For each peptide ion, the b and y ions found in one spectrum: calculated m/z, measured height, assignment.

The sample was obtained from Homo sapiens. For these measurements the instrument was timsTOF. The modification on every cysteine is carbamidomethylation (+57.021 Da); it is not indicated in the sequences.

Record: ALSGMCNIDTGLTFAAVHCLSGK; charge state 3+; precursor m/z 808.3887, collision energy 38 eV
    272.16 252 = b3
    291.17 166 = y3
    329.18 611 = b4
    404.25 232 = y4
    436.23 726 = y8^2
    460.22 419 = b5
    471.74 449 = y9^2
    545.28 399 = y10^2
    564.28 525 = y5
    595.80 999 = y11^2
    620.25 242 = b6
    652.34 282 = y12^2
    680.86 373 = y13^2
    701.34 878 = y6
    731.38 596 = y14^2
    734.30 272 = b7
    788.89 620 = y15^2
    800.41 631 = y7
    845.44 888 = y16^2
    847.38 202 = b8
    871.45 494 = y8
    902.46 257 = y17^2
    942.48 202 = y9
    962.41 373 = b9
    982.47 484 = y18^2
    1047.99 353 = y19^2
    1076.50 787 = y20^2
    1089.55 197 = y10
    1120.02 434 = y21^2
    1120.48 237 = b11
    1176.56 469 = y22^2
    1190.60 272 = y11
    1233.56 187 = b12
    1303.68 192 = y12
    1334.61 247 = b13
    1360.70 197 = y13

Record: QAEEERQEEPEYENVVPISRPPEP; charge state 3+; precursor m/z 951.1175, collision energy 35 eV
    439.22 702 = y4
    595.32 432 = y5
    861.94 999 = y15^2
    892.49 495 = y8
    926.46 711 = y16^2
    930.90 720 = b15^2
    980.43 729 = b16^2
    991.56 810 = y9
    1085.50 468 = b18^2

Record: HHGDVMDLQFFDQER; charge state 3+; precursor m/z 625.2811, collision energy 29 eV
    275.13 457 = b2
    304.16 623 = y2
    396.66 515 = b7^2
    421.20 551 = y6^2
    432.22 148 = y3
    447.17 350 = b4
    453.20 654 = b8^2
    485.22 506 = y7^2
    517.23 542 = b9^2
    541.77 350 = y8^2
    546.24 242 = b5
    547.25 443 = y4
    590.76 748 = b10^2
    677.28 202 = b6
    694.32 636 = y5
    792.31 999 = b7
    841.38 591 = y6
    905.39 551 = b8
    969.44 331 = y7
    1033.45 296 = b9
    1082.53 430 = y8
    1180.52 336 = b10

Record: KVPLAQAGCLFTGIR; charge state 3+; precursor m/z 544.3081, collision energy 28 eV
    345.22 471 = y3
    438.31 586 = b4
    446.27 442 = y4
    463.25 999 = b9^2
    593.33 269 = b11^2
    593.34 817 = y5
    706.42 884 = y6
    708.44 394 = b7
    866.46 730 = y7
    923.48 682 = y8
    925.49 605 = b9
    994.51 720 = y9
    1038.58 528 = b10
    1193.61 307 = y11

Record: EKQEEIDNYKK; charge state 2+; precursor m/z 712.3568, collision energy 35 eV
    258.14 342 = b2
    275.21 999 = y2
    386.20 411 = b3
    515.25 235 = b4
    552.31 481 = y4
    644.29 155 = b5
    667.34 192 = y5
    757.37 636 = b6
    780.43 278 = y6
    872.40 657 = b7
    909.47 460 = y7
    1038.51 219 = y8
    1149.51 305 = b9
    1166.57 374 = y9

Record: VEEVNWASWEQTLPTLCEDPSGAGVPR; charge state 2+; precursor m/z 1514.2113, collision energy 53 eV
    272.17 684 = y2
    371.24 282 = y3
    556.32 476 = y6
    571.27 396 = b5
    740.40 389 = y8
    757.35 838 = b6
    828.39 261 = b7
    855.43 436 = y9
    915.42 503 = b8
    984.47 999 = y10
    1101.50 181 = b9
    1144.51 731 = y11
    1230.54 563 = b10
    1257.59 375 = y12
    1358.60 208 = b11
    1455.69 261 = y14
    1459.65 148 = b12
    1568.77 516 = y15
    1572.73 282 = b13

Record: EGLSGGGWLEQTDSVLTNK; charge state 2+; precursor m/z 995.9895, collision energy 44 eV
    300.16 999 = b3
    444.21 762 = b5
    574.36 762 = y5
    744.33 828 = b8
    776.41 644 = y7
    857.42 434 = b9
    1005.52 762 = y9
    1114.52 605 = b11
    1215.56 855 = b12
    1433.73 486 = y12
    1547.77 421 = y14

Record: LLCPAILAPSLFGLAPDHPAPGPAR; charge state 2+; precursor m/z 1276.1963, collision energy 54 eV
    387.21 372 = b3
    497.28 999 = y5
    555.30 261 = b5
    665.37 254 = y7
    668.38 254 = b6
    781.46 496 = b7
    852.50 341 = b8
    1014.51 186 = y10
    1085.55 180 = y11
    1149.67 335 = b11
    1255.65 168 = y13
    1699.89 279 = y17

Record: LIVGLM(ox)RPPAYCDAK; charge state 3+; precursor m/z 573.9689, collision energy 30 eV
    218.15 51 = y2
    227.18 104 = b2
    247.11 147 = y4^2
    326.24 96 = b3
    461.21 129 = y8^2
    493.21 123 = y4
    539.26 233 = y9^2
    612.78 252 = y10^2
    656.27 67 = y5
    669.32 172 = y11^2
    697.83 427 = y12^2
    747.37 999 = y13^2
    803.91 137 = y14^2
    921.41 142 = y8
    1077.51 155 = y9

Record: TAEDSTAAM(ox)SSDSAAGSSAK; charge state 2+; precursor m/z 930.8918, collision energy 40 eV
    302.13 757 = b3
    305.18 921 = y3
    392.21 570 = y4
    417.16 351 = b4
    449.24 585 = y5
    504.19 968 = b5
    520.27 648 = y6
    591.31 406 = y7
    605.24 492 = b6
    676.28 343 = b7
    678.34 328 = y8
    747.32 554 = b8
    793.37 663 = y9
    880.40 601 = y10
    894.35 445 = b9
    967.43 999 = y11
    981.38 414 = b10
    1068.42 140 = b11
    1114.47 624 = y12
    1183.44 624 = b12
    1185.51 656 = y13
    1256.54 343 = y14
    1270.47 211 = b13
    1357.59 343 = y15
    1412.55 351 = b15
    1444.62 304 = y16
    1643.63 265 = b18

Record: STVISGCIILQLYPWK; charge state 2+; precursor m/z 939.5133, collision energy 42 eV
    593.31 548 = y4
    818.41 874 = b8
    834.45 389 = y6
    931.49 999 = b9
    1333.73 333 = y10

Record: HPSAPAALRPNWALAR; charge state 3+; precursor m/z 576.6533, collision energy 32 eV
    235.12 186 = b2
    246.16 150 = y2
    359.24 210 = y3
    414.23 314 = y7^2
    451.25 157 = b9^2
    490.24 218 = b5
    492.28 259 = y8^2
    548.82 174 = y9^2
    556.80 242 = b11^2
    584.34 194 = y10^2
    619.86 312 = y11^2
    632.32 203 = b7
    649.84 186 = b12^2
    668.39 462 = y12^2
    703.90 660 = y13^2
    741.90 208 = b14^2
    745.40 145 = b8
    747.42 426 = y14^2
    795.95 999 = y15^2
    827.45 327 = y7
    1096.64 148 = y9

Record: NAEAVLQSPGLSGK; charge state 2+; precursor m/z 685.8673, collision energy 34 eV
    291.17 85 = y3
    315.13 383 = b3
    386.17 648 = b4
    404.25 112 = y4
    461.27 245 = y5
    485.24 152 = b5
    558.32 646 = y6
    598.32 209 = b6
    645.36 999 = y7
    726.38 147 = b7
    773.42 371 = y8
    813.41 84 = b8
    886.50 834 = y9
    985.57 479 = y10
    1056.60 174 = y11
    1080.57 32 = b11
    1167.60 117 = b12
    1185.65 122 = y12
    1224.62 62 = b13